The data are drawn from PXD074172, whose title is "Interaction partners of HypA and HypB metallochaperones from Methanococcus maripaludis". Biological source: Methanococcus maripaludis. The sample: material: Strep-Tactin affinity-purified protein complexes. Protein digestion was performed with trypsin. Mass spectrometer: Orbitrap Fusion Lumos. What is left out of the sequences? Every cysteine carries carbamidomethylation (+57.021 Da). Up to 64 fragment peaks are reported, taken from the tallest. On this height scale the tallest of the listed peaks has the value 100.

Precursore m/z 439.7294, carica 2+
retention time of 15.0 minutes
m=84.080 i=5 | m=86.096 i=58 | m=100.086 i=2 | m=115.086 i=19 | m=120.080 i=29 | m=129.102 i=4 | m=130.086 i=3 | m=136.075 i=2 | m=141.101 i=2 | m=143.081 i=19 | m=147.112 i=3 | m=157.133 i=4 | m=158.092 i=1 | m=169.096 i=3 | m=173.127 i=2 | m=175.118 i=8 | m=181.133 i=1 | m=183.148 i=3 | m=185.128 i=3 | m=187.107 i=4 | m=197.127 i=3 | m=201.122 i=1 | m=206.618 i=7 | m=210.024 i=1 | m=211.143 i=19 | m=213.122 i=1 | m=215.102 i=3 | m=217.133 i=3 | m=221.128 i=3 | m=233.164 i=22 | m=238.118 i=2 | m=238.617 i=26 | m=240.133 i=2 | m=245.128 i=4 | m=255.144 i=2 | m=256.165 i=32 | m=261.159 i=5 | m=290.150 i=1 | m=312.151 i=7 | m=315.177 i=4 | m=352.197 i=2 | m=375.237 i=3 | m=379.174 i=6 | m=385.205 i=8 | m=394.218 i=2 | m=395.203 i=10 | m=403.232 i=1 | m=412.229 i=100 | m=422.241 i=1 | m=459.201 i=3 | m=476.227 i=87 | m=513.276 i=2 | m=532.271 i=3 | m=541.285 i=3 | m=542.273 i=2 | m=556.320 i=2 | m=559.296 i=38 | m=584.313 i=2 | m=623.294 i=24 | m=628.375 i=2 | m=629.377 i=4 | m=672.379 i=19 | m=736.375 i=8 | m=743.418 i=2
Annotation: 86.096 L/I immonium, 115.086 a2, 120.080 F immonium, 143.081 b2, 157.133 internal-AL-28, 158.092 y1-17, 175.118 y1, 185.128 internal-AL, 206.618 y4-64(2+), 217.133 internal-FP-28, 233.164 internal-LF-28, 238.617 y4(2+), 245.128 internal-FP, 256.165 b3, 261.159 internal-LF, 312.151 y5(2+), 315.177 y3-64, 375.237 a4, 379.174 y3, 403.232 b4, 412.229 y4-64, 459.201 y4-17, 476.227 y4, 559.296 y5-64, 623.294 y5, 672.379 y6-64, 736.375 y6, 743.418 y7-64
Rank 1: AALFPGM[Oxidation]R
Est. probability: 95%
Formula: C39H63N11O10S
Calculated monoisotopic mass: 877.4480 Da
Intensity explained: 83%
Protein: S-layer protein (TIGR01564 family) (HNP90_001164, A0A7J9PGB5)
Species: Methanococcus maripaludis
Neutral mass: 877.444 Da